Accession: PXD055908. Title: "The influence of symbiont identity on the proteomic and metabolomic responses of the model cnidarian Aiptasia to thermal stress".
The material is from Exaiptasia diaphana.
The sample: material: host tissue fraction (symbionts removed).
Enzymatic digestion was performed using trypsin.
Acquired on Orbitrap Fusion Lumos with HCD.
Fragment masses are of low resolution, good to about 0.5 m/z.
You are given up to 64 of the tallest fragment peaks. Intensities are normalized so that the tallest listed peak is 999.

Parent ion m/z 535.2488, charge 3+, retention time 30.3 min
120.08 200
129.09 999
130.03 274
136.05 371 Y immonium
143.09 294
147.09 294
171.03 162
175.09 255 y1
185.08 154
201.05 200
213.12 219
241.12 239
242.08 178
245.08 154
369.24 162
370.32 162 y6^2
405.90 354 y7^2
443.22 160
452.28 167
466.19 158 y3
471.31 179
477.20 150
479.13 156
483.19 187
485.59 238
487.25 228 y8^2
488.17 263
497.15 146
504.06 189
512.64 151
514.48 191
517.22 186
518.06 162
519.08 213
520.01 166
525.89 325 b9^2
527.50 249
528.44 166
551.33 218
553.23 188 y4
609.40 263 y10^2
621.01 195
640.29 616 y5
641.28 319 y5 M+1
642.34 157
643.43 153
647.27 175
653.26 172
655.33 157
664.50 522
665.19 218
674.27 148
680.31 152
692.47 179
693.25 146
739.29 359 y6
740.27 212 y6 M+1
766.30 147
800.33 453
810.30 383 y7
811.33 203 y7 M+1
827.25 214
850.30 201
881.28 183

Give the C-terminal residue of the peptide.
It is arginine (R).

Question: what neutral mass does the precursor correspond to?
Mass (neutral) 1602.725 Da, computed as (m/z − 1.00728) × 3.

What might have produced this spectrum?
1. EEQDEYAVSSYKR | 99%

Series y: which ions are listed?
y1, y3, y4, y5, y6, y7, y8 and y10.

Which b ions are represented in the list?
b9.

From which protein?
acetyl-CoA C-acetyltransferase (A0A913XQ55), residues 201 to 213.

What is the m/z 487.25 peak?
m/z 487.25 is labelled y8^2, which refers to the last 8 residues (YAVSSYKR), charge 2+.